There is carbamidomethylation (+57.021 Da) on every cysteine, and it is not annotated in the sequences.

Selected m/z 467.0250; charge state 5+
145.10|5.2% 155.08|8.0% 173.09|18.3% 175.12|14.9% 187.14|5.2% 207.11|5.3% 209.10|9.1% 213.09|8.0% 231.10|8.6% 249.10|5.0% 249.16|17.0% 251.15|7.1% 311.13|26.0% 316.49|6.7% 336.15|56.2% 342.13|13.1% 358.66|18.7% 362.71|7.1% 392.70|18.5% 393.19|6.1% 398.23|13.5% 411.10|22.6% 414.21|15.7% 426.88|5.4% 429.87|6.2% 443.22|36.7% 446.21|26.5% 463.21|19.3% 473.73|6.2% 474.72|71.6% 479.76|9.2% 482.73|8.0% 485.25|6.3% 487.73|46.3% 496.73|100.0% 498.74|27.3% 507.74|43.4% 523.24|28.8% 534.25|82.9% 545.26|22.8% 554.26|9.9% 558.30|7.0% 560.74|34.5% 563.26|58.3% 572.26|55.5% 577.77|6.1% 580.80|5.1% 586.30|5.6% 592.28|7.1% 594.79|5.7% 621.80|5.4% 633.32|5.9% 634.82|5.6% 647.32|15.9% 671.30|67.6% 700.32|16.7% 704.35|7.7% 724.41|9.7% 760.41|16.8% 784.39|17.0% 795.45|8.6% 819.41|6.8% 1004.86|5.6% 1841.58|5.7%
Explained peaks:
mz,ion
175.12,y1
209.10,internal HA
213.09,internal PD
231.10,internal ET
249.16,a2
251.15,internal LH
336.15,y5²⁺
392.70,y6²⁺
414.21,b3
443.22,y7²⁺
446.21,b8²⁺
463.21,y3
485.25,b4
487.73,b9-H2O²⁺
496.73,b9²⁺
498.74,y8-H2O²⁺
507.74,y8²⁺
534.25,y4
545.26,b10²⁺
563.26,y9-H2O²⁺
572.26,y9²⁺
594.79,b11²⁺
621.80,y10²⁺
671.30,y5
784.39,y6
Suggested sequence: YLHAPDHGTPVEETLHACQR
Estimated probability: 99%
Precursor mass error: +1.0 ppm | Bonds covered: 13 of 19 | Order not fixed by the main ion series: Y1-H3, P5-G8, C18-Q19

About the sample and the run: This sample is of Homo sapiens origin. Recorded for this sample: strain: NB4; material: cells; medium: RPMI-1640; method: label-free nanoLC-MS/MS, Q Exactive, Top10 HCD. Method used for fragmentation: HCD.